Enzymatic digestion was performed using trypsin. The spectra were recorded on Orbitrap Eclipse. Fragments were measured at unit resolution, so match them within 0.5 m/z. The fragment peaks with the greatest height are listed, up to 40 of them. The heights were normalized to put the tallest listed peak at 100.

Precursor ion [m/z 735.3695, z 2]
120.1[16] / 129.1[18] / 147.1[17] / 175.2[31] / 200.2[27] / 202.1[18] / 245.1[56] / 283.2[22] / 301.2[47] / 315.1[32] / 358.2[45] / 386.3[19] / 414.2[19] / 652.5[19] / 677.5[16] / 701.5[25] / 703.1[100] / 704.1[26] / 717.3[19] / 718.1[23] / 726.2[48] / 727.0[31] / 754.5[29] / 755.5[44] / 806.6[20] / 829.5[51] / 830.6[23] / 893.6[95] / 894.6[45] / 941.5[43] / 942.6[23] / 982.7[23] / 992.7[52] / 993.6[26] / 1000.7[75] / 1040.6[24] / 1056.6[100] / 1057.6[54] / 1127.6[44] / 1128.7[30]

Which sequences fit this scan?
#1 VSNLYSEM(+15.99)ELLR 0.99

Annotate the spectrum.
y1+ 175.2, y5+ 677.5, y6+ 806.6, y7+ 893.6, y8+ 1056.6, b3+ 301.2, b4+ 414.2, b3-H2O+ 283.2, a4+ 386.3, parent-H2O++ 726.2, y7+ isotope 894.6, y8+ isotope 1057.6

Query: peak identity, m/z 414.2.
The ion at m/z 414.2 is b4+, corresponding to the first 4 residues (VSNL), charge 1+.

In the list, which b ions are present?
b3 and b4.

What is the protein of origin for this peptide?
Signal peptidase complex subunit 2 (TGME49_229030, S8GKQ0), residues 52 to 63.